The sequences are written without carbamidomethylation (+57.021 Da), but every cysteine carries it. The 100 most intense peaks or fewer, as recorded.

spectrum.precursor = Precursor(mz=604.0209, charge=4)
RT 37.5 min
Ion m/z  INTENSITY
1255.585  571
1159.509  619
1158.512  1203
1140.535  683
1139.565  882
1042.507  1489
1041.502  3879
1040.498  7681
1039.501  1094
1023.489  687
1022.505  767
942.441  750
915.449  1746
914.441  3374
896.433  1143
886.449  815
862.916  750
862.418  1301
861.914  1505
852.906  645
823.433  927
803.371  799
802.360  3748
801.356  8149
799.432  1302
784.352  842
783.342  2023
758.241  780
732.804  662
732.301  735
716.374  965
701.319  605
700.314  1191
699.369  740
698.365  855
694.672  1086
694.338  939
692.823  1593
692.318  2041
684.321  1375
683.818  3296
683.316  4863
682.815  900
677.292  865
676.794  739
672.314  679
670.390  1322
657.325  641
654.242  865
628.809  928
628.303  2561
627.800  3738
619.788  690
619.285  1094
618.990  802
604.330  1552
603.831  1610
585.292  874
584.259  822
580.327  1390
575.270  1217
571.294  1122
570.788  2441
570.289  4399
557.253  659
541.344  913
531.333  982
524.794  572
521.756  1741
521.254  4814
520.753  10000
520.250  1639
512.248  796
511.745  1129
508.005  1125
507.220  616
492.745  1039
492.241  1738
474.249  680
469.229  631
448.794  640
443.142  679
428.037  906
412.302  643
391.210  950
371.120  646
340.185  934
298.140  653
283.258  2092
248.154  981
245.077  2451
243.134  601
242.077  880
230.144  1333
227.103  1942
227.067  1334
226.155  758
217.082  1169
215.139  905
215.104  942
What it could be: {"ESEDK(+4.03)PEIEDVGS(+79.97)DEEEEK(+4.03)K(+4.03)": "near certain, 99%"}
Elemental formula: C94H138[2H]12N23O48P; Theoretical neutral mass: 2412.0494 Da; Precursor error: +2.1 ppm; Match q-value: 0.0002; Protein: Heat shock protein HSP 90-alpha (HSP90AA1, P07900); Protein positions: 251-270; Protein's organism: Homo sapiens; Precursor neutral mass: 2412.054 Da
Annotation: y2 = 283.258, y3 = 412.302, y4 = 541.344, y5 = 670.390, y6 = 799.432, y10 2+ = 619.285, y11 2+ = 676.794, b2 = 217.082, y6-H2O 2+ = 391.210, y8-H3PO4 2+ = 492.241, y9-H3PO4 = 1040.498, y9-H3PO4 2+ = 520.753, y10-H3PO4 = 1139.565, y10-H3PO4 2+ = 570.289, y11-H3PO4 2+ = 627.800, y12-H3PO4 2+ = 692.318, y12-H2O 2+ = 732.301, y15-H3PO4 2+ = 861.914, b4-H2O = 443.142, b6-H2O = 672.314, b7-H2O = 801.356, b10-H2O = 1158.512, int. DV = 215.104, int. EI-CO = 215.139, int. ED-H2O = 227.067, int. PE = 227.103, int. EI = 243.134, int. ED = 245.077, int. DK(+4.03) = 248.154, int. PEI = 340.185, int. PEIE = 469.229, int. EDK(+4.03)P = 474.249, int. PEIED = 584.259, y8-H3PO4 2+ 13C = 492.745, y9-H3PO4 2+ 13C = 521.254, y9-H3PO4 2+ 13C2 = 521.756, y10-H3PO4 2+ 13C = 570.788, y10-H3PO4 2+ 13C2 = 571.294, y10 2+ 13C = 619.788, y11-H3PO4 2+ 13C = 628.303, y11-H3PO4 2+ 13C2 = 628.809, y11 2+ 13C = 677.292, y12-H3PO4 2+ 13C = 692.823, y12-H2O 2+ 13C = 732.804, b7-H2O 13C = 802.360, b7-H2O 13C2 = 803.371, y15-H3PO4 2+ 13C = 862.418, y15-H3PO4 2+ 13C2 = 862.916, y9-H3PO4 13C = 1041.502, y9-H3PO4 13C2 = 1042.507, b10-H2O 13C = 1159.509

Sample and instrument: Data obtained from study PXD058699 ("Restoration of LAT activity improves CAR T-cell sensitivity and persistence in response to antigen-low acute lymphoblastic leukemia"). The sample was obtained from Homo sapiens. Sample conditions: strain: Jurkat (CD22BBz CAR clone) co-incubated with NALM6; material: cells; time: 15 min co-incubation; extract: phosphopeptides (TiO2 and Fe-NTA enrichment); fraction: high pH fraction 6. Digestion: trypsin. Peptides were fragmented with HCD and the spectra were recorded on Q Exactive HF-X.